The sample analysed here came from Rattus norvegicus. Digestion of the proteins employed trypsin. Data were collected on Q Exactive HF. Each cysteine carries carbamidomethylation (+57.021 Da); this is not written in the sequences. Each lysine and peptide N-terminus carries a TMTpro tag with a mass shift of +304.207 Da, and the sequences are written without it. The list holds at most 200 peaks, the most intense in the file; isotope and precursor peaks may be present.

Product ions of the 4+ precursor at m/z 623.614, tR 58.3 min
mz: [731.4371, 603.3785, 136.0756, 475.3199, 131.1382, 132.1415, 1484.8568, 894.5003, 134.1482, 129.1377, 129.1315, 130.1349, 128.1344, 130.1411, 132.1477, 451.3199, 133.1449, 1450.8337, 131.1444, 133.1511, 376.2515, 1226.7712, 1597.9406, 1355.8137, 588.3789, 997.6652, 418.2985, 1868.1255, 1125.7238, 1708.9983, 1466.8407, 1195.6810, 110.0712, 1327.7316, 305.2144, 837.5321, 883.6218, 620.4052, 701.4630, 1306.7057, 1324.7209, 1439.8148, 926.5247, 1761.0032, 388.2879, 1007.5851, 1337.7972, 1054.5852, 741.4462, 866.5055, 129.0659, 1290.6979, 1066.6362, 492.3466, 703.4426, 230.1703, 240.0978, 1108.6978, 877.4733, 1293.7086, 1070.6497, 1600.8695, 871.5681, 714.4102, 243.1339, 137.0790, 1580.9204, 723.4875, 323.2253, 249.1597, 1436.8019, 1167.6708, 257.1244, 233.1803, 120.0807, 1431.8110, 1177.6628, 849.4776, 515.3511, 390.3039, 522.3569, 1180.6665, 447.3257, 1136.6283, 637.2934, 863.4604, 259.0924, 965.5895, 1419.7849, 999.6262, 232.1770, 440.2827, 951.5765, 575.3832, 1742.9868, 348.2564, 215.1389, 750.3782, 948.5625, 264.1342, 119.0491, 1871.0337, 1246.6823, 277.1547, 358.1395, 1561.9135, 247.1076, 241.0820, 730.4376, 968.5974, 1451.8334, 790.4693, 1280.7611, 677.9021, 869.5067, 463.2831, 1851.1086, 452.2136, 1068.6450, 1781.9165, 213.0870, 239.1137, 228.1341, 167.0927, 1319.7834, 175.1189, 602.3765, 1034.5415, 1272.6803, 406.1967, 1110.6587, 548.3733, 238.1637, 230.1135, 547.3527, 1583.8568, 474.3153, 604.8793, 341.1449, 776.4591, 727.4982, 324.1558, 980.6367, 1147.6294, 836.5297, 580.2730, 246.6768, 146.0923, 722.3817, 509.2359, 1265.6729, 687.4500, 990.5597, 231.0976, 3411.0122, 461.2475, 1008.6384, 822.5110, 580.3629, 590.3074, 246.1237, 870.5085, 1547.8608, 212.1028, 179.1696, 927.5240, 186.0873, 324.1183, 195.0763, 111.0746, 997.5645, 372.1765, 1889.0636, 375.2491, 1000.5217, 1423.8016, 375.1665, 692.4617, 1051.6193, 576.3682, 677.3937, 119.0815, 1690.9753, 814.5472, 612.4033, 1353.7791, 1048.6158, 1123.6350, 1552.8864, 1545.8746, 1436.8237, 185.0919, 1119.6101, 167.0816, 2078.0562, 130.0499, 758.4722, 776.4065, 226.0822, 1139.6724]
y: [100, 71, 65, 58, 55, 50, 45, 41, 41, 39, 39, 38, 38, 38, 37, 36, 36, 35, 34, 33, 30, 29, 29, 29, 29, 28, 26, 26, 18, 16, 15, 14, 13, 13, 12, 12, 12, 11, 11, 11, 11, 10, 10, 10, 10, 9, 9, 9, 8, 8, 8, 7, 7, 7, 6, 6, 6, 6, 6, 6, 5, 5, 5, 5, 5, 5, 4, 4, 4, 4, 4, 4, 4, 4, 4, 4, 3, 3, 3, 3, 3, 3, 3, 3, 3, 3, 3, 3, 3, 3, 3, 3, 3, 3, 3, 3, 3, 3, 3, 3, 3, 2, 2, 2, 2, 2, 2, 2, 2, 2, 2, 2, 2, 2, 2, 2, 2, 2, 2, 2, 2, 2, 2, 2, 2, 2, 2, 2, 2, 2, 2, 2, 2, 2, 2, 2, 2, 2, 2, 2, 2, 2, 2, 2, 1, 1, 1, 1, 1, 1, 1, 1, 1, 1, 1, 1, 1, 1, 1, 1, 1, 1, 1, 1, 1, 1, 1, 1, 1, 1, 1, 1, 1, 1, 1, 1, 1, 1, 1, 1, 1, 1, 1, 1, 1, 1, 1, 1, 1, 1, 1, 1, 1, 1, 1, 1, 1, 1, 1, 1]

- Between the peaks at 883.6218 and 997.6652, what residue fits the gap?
  A difference of 114.0434 is observed; it matches asparagine (N), residue mass 114.0429.

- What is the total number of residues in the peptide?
  Peptide length = 13 residues.

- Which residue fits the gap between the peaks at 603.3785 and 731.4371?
  The match is glutamine (Q): gap 128.0586, residue mass 128.0586.

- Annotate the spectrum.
  128.1344: reporter; 129.1315: reporter; 129.1377: reporter; 130.1349: reporter; 130.1411: reporter; 131.1382: reporter; 131.1444: reporter; 132.1415: reporter; 132.1477: reporter; 133.1449: reporter; 133.1511: reporter; 134.1482: reporter; 136.0756: Y immonium; 137.0790: Y immonium isotope; 212.1028: int. TQ-H2O; 213.0870: int. ET-H2O; 215.1389: int. LE-CO; 228.1341: int. VQ; 230.1135: int. TQ; 231.0976: int. ET; 241.0820: int. EE-H2O; 243.1339: int. LE; 249.1597: int. YL-CO; 257.1244: int. QQ; 259.0924: int. EE; 277.1547: int. YL; 305.2144: tag ion; 348.2564: a1; 372.1765: int. LEE; 376.2515: b1; 406.1967: int. YLE; 447.3257: a2; 451.3199: y1; 475.3199: b2; 547.3527: int. NK; 575.3832: a3; 603.3785: b3; 604.8793: y5-H2O^2; 703.4426: a4; 714.4102: b4-NH3; 731.4371: b4; 776.4591: int. TQNK; 790.4693: y8-H2O^2; 866.5055: a5; 877.4733: b5-NH3; 883.6218: y2; 894.5003: b5; 980.6367: y3-NH3; 990.5597: b6-NH3; 997.6652: y3; 1007.5851: b6; 1108.6978: y4-NH3; 1119.6101: b7-NH3; 1125.7238: y4; 1136.6283: b7; 1226.7712: y5; 1265.6729: b8; 1337.7972: y6-H2O; 1355.8137: y6; 1466.8407: y7-H2O; 1484.8568: y7; 1580.9204: y8-NH3; 1597.9406: y8; 1742.9868: y9-H2O; 1761.0032: y9; 1889.0636: y10

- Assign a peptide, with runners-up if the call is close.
  - AVQQYLEETQNKK, almost certain
Further peaks fit a co-eluting peptide: LPPEQGAGLLHK (3+), giving 515.3511: b2; 588.3789: y2; 612.4033: b3; 701.4630: y3; 741.4462: b4; 814.5472: y4; 869.5067: b5; 871.5681: y5; 926.5247: b6; 997.5645: b7; 999.6262: y7; 1054.5852: b8; 1167.6708: b9; 1280.7611: b10; 1353.7791: y10; 1450.8337: y11